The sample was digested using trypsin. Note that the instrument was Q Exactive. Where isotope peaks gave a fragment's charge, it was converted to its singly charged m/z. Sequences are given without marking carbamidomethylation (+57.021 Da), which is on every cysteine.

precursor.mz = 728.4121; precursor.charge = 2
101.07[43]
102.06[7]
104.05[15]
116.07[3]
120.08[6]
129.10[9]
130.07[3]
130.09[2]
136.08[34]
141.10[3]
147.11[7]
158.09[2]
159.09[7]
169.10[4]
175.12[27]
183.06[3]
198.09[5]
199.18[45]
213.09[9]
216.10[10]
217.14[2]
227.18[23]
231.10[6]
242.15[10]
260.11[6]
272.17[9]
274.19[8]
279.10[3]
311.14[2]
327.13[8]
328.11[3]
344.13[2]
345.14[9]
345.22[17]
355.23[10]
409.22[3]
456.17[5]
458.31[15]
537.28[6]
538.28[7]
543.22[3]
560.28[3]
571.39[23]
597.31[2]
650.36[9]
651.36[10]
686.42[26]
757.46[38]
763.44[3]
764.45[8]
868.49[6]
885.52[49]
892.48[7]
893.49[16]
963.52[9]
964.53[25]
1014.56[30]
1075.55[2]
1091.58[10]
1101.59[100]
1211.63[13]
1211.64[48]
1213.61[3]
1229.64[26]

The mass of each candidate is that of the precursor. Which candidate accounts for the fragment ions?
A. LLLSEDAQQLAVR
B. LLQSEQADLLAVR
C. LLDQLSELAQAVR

LLQSEQADLLAVR, candidate B. b and y ions with a match: 6 for A, 13 for B and 5 for C.

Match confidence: 0.99
Identified fragments:
y1+: 175.12
y2+: 274.19
y3+: 345.22
y4+: 458.31
y5+: 571.39
y6+: 686.42
y7+: 757.46
y8+: 885.52
y9+: 1014.56
y10+: 1101.59
y11+: 1229.64
b2+: 227.18
b3+: 355.23
y1-NH3+: 158.09
y8-NH3+: 868.49
y11-H2O+: 1211.64
a2+: 199.18
internal-QS-H2O: 198.09
internal-QS: 216.10
internal-LQ: 242.15
internal-QSE: 345.14
imm Q: 101.07
imm E: 102.06